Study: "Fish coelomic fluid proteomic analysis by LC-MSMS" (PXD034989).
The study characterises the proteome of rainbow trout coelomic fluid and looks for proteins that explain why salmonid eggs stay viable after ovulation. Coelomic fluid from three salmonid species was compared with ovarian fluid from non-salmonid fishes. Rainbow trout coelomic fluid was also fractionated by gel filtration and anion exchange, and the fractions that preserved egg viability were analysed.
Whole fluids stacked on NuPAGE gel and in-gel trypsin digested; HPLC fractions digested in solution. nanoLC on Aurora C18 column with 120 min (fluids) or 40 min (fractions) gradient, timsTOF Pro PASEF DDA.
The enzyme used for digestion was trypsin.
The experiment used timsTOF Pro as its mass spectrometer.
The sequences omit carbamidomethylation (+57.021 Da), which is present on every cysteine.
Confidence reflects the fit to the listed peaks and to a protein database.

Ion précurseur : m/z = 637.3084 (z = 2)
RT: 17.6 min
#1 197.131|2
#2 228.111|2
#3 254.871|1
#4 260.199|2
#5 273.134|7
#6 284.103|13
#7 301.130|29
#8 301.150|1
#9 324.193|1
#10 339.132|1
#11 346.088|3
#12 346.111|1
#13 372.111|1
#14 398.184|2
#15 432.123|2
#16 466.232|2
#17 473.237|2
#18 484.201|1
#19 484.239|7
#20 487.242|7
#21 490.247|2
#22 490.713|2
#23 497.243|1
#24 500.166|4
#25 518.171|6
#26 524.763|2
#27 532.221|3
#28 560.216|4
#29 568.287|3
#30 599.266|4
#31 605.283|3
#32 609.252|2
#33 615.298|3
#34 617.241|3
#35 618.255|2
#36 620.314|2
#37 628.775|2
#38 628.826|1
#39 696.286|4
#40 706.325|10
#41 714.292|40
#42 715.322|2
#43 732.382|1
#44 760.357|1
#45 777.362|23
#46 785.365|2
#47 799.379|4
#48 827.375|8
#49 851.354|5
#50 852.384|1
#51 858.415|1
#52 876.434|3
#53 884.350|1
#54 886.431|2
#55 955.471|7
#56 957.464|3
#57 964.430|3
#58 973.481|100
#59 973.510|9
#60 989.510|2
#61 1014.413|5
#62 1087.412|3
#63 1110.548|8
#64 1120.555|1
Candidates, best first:
1. YHPVATDDDIK 99%
Mods: none | Chemical formula: C56H84N14O20 | Calculated mass: 1272.5986 Da | Precursor error: +2.8 ppm | Explained intensity: 59% | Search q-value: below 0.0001 | Protein match: Fibronectin (fn1b, A0A8C9ZX75) | Position in protein: 1369-1379 | Observed mass: 1272.602 Da | Order taken from the database: I10-K11
Peak labels:
#1 197.131|2 = unknown
#2 228.111|2 = unknown
#3 254.871|1 = unknown
#4 260.199|2 = y2+
#5 273.134|7 = a2+
#6 284.103|13 = unknown
#7 301.130|29 = b2+
#8 301.150|1 = unknown
#9 324.193|1 = unknown
#10 339.132|1 = unknown
#11 346.088|3 = internal DDD
#12 346.111|1 = unknown
#13 372.111|1 = unknown
#14 398.184|2 = b3+
#15 432.123|2 = unknown
#16 466.232|2 = unknown
#17 473.237|2 = unknown
#18 484.201|1 = unknown
#19 484.239|7 = internal PVATD
#20 487.242|7 = y9++
#21 490.247|2 = y4+
#22 490.713|2 = unknown
#23 497.243|1 = b4+
#24 500.166|4 = unknown
#25 518.171|6 = unknown
#26 524.763|2 = unknown
#27 532.221|3 = unknown
#28 560.216|4 = unknown
#29 568.287|3 = b5+
#30 599.266|4 = internal PVATDD
#31 605.283|3 = y5+
#32 609.252|2 = unknown
#33 615.298|3 = unknown
#34 617.241|3 = unknown
#35 618.255|2 = unknown
#36 620.314|2 = unknown
#37 628.775|2 = unknown
#38 628.826|1 = unknown
#39 696.286|4 = unknown
#40 706.325|10 = y6+
#41 714.292|40 = unknown
#42 715.322|2 = unknown
#43 732.382|1 = unknown
#44 760.357|1 = unknown
#45 777.362|23 = y7+
#46 785.365|2 = unknown
#47 799.379|4 = unknown
#48 827.375|8 = unknown
#49 851.354|5 = unknown
#50 852.384|1 = unknown
#51 858.415|1 = y8-H2O+
#52 876.434|3 = y8+
#53 884.350|1 = unknown
#54 886.431|2 = unknown
#55 955.471|7 = y9-H2O+
#56 957.464|3 = unknown
#57 964.430|3 = unknown
#58 973.481|100 = y9+
#59 973.510|9 = unknown
#60 989.510|2 = unknown
#61 1014.413|5 = b9+
#62 1087.412|3 = unknown
#63 1110.548|8 = y10+
#64 1120.555|1 = unknown